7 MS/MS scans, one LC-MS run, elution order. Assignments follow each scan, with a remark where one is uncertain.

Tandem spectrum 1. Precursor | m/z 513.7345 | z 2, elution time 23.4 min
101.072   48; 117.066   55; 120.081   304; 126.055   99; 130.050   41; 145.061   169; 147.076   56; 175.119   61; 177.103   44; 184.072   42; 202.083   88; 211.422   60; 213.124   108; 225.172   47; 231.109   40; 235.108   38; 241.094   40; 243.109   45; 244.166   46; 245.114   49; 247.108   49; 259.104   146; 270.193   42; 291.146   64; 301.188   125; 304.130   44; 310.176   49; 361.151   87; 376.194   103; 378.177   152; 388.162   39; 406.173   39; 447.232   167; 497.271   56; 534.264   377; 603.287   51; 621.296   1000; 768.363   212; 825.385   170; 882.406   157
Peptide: SGGGFSSASNR (0.99)
Modifications: none
Bond coverage: 8 of 10
Protein: Keratin, type II cytoskeletal 3 (KRT3, P12035)
Organism: Homo sapiens
Interpreted peaks:
- y6, 621.296
- y5, 534.264
- immonium F, 120.081
- y7, 768.363
- y8, 825.385
- b2, 145.061
- y4, 447.232
- y9, 882.406
- a5, 378.177
- b4, 259.104
- y3, 376.194
- b3, 202.083
- y1, 175.119
- a2, 117.066
- y6-H2O, 603.287
- b3-H2O, 184.072
- a4, 231.109
- b4-H2O, 241.094
- b5, 406.173
- b5-H2O, 388.162
- int(FS), 235.108

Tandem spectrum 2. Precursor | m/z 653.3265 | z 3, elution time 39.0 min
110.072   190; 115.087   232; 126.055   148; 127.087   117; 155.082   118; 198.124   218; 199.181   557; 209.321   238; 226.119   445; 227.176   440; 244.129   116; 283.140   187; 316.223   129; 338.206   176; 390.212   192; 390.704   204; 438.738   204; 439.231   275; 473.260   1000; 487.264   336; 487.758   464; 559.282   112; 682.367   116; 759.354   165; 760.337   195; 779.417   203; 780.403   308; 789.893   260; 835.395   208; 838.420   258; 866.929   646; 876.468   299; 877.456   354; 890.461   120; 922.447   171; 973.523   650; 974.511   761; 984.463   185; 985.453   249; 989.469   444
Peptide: PQGPPQQ[Deamidated]GGHPPPPQGRPQ (0.40); else PQGPPQ[Deamidated]QGGHPPPPQGRPQ (0.40); else another sequence or form (0.20)
These differ only in where the modification sits.
Protein: Salivary acidic proline-rich phosphoprotein 1/2 (PRH1, P02810)
Organism: Homo sapiens
Interpreted peaks for the first candidate:
- y9, 973.523
- y17 2+, 866.929
- b2, 226.119
- y9 2+, 487.264
- y8, 876.468
- y15 2+, 789.893
- y16 2+, 838.420
- b10, 985.453
- a2, 198.124
- y8 2+, 438.738
- y7, 779.417
- y7 2+, 390.212
- immonium H, 110.072
- b3, 283.140
- y18-NH3 2+, 922.447
- int(GP), 155.082
- int(GP-CO), 127.087
- y6, 682.367
- y2, 244.129
- y16 3+, 559.282

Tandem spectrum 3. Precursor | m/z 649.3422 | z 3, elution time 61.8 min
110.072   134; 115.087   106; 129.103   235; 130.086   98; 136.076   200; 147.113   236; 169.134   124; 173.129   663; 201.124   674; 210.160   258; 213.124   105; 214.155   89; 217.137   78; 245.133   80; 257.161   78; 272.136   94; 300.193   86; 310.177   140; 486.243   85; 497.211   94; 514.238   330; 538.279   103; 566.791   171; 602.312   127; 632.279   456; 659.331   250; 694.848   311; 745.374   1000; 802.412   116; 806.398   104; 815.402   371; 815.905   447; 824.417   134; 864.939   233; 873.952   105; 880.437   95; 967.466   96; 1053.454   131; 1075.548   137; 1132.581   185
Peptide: SLVR[Deamidated]TANAGPPRPSSSGYK (0.99)
Modifications: citrullination on R4
Bond coverage: 10 of 18
Protein: Zinc finger protein 185 (ZNF185, O15231)
Organism: Homo sapiens
Interpreted peaks:
- y15 2+, 745.374
- b2, 201.124
- a2, 173.129
- y16-NH3 2+ isotope, 815.905
- y16-NH3 2+, 815.402
- y14 2+, 694.848
- y13 2+, 659.331
- y1, 147.113
- y1-H2O, 129.103
- y17-NH3 2+, 864.939
- immonium Y, 136.076
- y11, 1132.581
- y11 2+, 566.791
- y2, 310.177
- y10, 1075.548
- y12 2+, 602.312
- y10 2+, 538.279
- y1-NH3, 130.086
- b3, 300.193
- int(VR[Deamidated]), 257.161

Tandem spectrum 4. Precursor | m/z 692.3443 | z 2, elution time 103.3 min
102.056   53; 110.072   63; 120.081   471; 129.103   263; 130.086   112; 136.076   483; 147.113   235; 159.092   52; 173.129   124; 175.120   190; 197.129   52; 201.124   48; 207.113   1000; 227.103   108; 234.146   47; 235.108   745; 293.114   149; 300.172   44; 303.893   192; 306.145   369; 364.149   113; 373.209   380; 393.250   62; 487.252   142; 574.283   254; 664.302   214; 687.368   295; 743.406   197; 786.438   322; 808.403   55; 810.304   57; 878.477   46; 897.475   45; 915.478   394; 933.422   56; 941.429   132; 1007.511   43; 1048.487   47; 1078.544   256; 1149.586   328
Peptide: SFAYEVLSNPEK (0.99)
Modifications: none
Bond coverage: 9 of 11
Protein: DnaJ homolog subfamily A member 2 (DNAJA2, O60884)
Organism: Homo sapiens
Interpreted peaks:
- a2, 207.113
- b2, 235.108
- immonium Y, 136.076
- immonium F, 120.081
- y8, 915.478
- y3, 373.209
- b3, 306.145
- y10, 1149.586
- y7, 786.438
- y6, 687.368
- y1-H2O, 129.103
- y9, 1078.544
- y5, 574.283
- y1, 147.113
- int(YE), 293.114
- y4, 487.252
- int(LS-CO), 173.129
- int(AYE), 364.149
- y1-NH3, 130.086
- int(PE), 227.103
- immonium E, 102.056
- int(LS), 201.124
- y8-H2O, 897.475

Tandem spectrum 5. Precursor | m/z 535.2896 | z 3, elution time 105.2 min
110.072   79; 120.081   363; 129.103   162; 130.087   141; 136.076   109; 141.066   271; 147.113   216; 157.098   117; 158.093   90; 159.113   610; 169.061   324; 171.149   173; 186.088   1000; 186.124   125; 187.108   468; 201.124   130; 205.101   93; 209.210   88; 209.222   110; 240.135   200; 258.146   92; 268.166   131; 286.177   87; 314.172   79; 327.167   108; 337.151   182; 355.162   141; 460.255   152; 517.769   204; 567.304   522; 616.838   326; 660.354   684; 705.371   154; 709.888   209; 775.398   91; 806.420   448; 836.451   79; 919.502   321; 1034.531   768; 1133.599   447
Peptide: ANVSVVDLTC[Carbamidomethyl]RLEK (0.99)
Modifications: carbamidomethylation on C10
Bond coverage: 9 of 13
Protein: Glyceraldehyde-3-phosphate dehydrogenase (GAPDH, P04406)
Organism: Homo sapiens
Interpreted peaks:
- b2, 186.088
- y8, 1034.531
- y11 2+, 660.354
- int(VS-CO), 159.113
- y9 2+, 567.304
- int(VS), 187.108
- y6, 806.420
- y9, 1133.599
- y10 2+, 616.838
- b2-NH3, 169.061
- y7, 919.502
- y1, 147.113
- y12 2+, 709.888
- y8 2+, 517.769
- y1-H2O, 129.103
- y5, 705.371
- y7 2+, 460.255
- y1-NH3, 130.087
- b4-NH3, 355.162
- int(VSV-H2O), 268.166
- y2-H2O, 258.146
- a2, 158.093
- int(VSV), 286.177
- int(VVD), 314.172

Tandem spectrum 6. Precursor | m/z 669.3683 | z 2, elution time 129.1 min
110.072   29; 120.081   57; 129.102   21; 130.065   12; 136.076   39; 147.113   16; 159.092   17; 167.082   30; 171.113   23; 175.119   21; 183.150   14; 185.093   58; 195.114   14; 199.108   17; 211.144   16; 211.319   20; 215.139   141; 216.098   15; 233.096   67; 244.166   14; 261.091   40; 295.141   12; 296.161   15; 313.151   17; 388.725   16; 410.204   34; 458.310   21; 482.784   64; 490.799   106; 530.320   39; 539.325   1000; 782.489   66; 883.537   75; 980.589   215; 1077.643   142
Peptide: EMPPTNPIRLGL (0.90)
Modifications: none
Bond coverage: 5 of 11
Protein: 14-3-3 protein sigma (SFN, P31947)
Organism: Homo sapiens
Interpreted peaks:
- y10 2+, 539.325
- y9, 980.589
- y10, 1077.643
- y9 2+, 490.799
- y8, 883.537
- a2, 233.096
- y7, 782.489
- b2, 261.091
- y10-H2O 2+, 530.320
- int(PPTN), 410.204
- y2-H2O, 171.113
- y4, 458.310
- int(PT), 199.108
- int(PTN), 313.151
- int(PI), 211.144
- int(TN), 216.098
- int(PPT), 296.161
- int(PP), 195.114
- int(PI-CO), 183.150
- int(PTN-H2O), 295.141

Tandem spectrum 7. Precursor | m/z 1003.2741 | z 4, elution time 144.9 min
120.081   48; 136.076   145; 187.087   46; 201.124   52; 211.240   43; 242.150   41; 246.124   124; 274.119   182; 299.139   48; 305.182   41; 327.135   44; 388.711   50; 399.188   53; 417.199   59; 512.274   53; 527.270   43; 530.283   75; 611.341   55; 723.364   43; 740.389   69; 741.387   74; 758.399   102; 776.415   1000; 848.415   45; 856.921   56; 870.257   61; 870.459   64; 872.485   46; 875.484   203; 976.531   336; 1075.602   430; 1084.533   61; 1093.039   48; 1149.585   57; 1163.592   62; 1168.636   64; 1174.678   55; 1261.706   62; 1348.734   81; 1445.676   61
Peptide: SWNSGALTSGVHTFPAVLQSSGLYSLSSVVTVPSSSLGTK isolated at M+1 (0.90)
Modifications: none
Bond coverage: 13 of 39
Protein: Immunoglobulin heavy constant gamma 4 (IGHG4, P01861)
Organism: Homo sapiens
Interpreted peaks:
- y8, 776.415
- y11, 1075.602
- y10, 976.531
- y9, 875.484
- b2, 274.119
- immonium Y, 136.076
- a2, 246.124
- y8-H2O, 758.399
- y14, 1348.734
- y13, 1261.706
- b14, 1445.676
- b22-NH3 2+, 1084.533
- b23 2+, 1149.585
- b17 2+, 856.921
- y12, 1174.678
- y4-NH3 2+, 201.124
- y8 2+, 388.711
- b22 2+, 1093.039
- immonium F, 120.081
- b17-NH3 2+, 848.415
- int(LQ), 242.150
- y3, 305.182

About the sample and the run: The specimen is from Homo sapiens. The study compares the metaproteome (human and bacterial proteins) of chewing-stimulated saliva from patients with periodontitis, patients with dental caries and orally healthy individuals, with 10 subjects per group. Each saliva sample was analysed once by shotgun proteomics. Sample details: material: stimulated saliva; extract: LysC and trypsin digest; method: nano-LC C18 reversed phase, Q Exactive HF, top12 DDA HCD. Precursor fragmentation: HCD.